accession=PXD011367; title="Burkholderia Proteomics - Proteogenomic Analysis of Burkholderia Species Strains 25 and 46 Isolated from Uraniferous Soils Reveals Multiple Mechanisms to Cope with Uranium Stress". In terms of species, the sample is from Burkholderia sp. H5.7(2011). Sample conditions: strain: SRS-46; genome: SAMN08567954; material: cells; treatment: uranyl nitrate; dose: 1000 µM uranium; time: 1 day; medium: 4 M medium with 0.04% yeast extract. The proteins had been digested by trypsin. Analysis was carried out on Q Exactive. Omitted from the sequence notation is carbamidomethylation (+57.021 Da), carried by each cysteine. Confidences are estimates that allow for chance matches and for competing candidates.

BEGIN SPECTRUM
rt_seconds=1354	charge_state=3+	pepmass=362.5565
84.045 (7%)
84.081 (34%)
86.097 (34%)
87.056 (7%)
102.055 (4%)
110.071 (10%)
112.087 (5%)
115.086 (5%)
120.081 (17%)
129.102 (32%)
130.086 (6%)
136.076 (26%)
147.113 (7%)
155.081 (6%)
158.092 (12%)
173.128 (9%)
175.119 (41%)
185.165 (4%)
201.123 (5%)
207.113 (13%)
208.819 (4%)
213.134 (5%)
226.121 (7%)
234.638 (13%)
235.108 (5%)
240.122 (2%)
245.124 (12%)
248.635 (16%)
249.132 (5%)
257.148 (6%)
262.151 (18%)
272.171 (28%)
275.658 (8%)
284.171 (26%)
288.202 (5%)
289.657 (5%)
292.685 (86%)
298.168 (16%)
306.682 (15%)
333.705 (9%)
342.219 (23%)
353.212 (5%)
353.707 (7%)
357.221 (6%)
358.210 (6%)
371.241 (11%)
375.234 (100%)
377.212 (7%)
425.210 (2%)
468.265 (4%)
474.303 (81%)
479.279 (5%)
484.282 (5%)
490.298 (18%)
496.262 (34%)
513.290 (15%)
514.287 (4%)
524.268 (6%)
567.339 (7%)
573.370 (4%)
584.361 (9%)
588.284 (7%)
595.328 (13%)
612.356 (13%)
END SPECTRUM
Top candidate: KRNNVVLSR (firm)
Modifications: none | Monoisotopic mass: 1084.6465 Da | Matched intensity: 53% | Observed mass: 1084.648 Da
Fragment assignments: 375.234 y3; 474.303 y4; 175.119 y1; 496.262 b4-NH3; 86.097 immonium L/I; 84.081 immonium K-NH3; 262.151 y2; 248.635 b4-NH3 2+; 298.168 b5-NH3 2+; 513.290 b4; 306.682 b5 2+; 595.328 b5-NH3; 612.356 b5; 245.124 y2-NH3; 158.092 y1-NH3; 584.361 a5; 173.128 internal LS-CO; 87.056 immonium N; 358.210 y3-NH3; 257.148 b4 2+; 357.221 y3-H2O; 112.087 immonium R-NH3; 479.279 y8 2+; 201.123 internal LS; 573.370 y5